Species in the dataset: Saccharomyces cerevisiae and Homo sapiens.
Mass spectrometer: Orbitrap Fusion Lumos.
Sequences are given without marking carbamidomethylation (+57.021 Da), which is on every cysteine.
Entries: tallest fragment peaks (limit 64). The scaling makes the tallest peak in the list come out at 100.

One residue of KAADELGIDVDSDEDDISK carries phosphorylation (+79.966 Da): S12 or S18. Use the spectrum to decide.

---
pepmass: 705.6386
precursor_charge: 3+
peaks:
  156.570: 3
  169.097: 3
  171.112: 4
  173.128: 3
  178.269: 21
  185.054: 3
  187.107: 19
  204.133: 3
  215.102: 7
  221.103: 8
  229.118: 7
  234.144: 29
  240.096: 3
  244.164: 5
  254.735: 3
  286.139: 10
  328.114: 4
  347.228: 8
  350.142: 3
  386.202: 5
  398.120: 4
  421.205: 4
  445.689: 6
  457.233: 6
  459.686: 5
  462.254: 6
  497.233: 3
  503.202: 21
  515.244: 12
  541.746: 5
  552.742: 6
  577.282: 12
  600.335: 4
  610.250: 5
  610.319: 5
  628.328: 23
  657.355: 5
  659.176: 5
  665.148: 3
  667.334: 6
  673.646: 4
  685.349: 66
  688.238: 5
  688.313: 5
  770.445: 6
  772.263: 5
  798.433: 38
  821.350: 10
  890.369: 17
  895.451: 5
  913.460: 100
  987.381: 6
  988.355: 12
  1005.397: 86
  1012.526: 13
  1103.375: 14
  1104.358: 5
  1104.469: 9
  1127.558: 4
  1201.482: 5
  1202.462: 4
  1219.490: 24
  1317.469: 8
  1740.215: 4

S12 is the modified position, so the peptide reads KAADELGIDVDS(+79.97)DEDDISK. y2 at 234.144, y5 at 577.282 and y7 at 821.350 will fit S12 but will not fit S18.

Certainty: high
Identified fragments: int. LG 171.112 | int. DV-CO 187.107 | int. DV 215.102 | int. ID 229.118 | y2 234.144 | int. GID 286.139 | y3 347.228 | b4 386.202 | y8-H3PO4++ 445.689 | b9++ 457.233 | y4 462.254 | b5-H2O 497.233 | y9-H3PO4++ 503.202 | b5 515.244 | y10-H3PO4++ 552.742 | y5 577.282 | a6 600.335 | y11-H3PO4++ 610.250 | b6-H2O 610.319 | b6 628.328 | a7 657.355 | b7-H2O 667.334 | b7 685.349 | y6-H2O 688.313 | a8 770.445 | b8 798.433 | y7 821.350 | y8-H3PO4 890.369 | b9-H2O 895.451 | b9 913.460 | y8 988.355 | y9-H3PO4 1005.397 | b10 1012.526 | y9 1103.375 | y10-H3PO4 1104.469 | b11 1127.558 | y11-H3PO4 1219.490 | y11 1317.469